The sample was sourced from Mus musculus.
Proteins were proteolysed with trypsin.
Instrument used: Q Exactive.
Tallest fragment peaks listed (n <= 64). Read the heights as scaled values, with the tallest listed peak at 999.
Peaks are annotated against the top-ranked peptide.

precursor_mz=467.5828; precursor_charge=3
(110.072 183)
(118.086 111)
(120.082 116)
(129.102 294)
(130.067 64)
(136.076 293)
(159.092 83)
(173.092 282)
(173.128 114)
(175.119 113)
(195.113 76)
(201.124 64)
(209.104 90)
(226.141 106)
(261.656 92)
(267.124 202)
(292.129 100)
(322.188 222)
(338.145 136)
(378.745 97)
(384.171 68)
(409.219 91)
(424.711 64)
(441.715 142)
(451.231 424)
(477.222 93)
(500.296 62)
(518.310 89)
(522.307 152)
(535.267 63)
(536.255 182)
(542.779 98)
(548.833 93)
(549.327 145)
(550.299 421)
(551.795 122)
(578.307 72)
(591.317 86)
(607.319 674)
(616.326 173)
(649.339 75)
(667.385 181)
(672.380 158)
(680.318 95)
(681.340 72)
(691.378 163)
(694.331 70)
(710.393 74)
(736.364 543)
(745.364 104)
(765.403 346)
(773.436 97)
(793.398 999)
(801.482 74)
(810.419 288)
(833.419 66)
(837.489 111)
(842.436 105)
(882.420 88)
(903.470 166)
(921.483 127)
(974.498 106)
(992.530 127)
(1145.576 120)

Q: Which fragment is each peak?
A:
y1: 118.086
b3: 322.188
b4: 451.231
b5: 550.299
b6: 607.319
b7: 793.398
b9^2: 542.779
y5-NH3: 591.317
a5: 522.307
a7: 765.403
int(AHE): 338.145
int(GWKY): 535.267
imm. H: 110.072
imm. Y: 136.076
imm. W: 159.092

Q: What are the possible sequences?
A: LAHEVGWKYQAV
Match probability: 99%

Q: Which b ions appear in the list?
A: b3, b4, b5, b6, b7 and b9.

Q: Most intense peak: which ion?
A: Peak m/z 793.398 -> b7: the first 7 residues (LAHEVGW), charge 1+.

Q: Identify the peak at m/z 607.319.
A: m/z 607.319 is labelled b6, which refers to the first 6 residues (LAHEVG), charge 1+.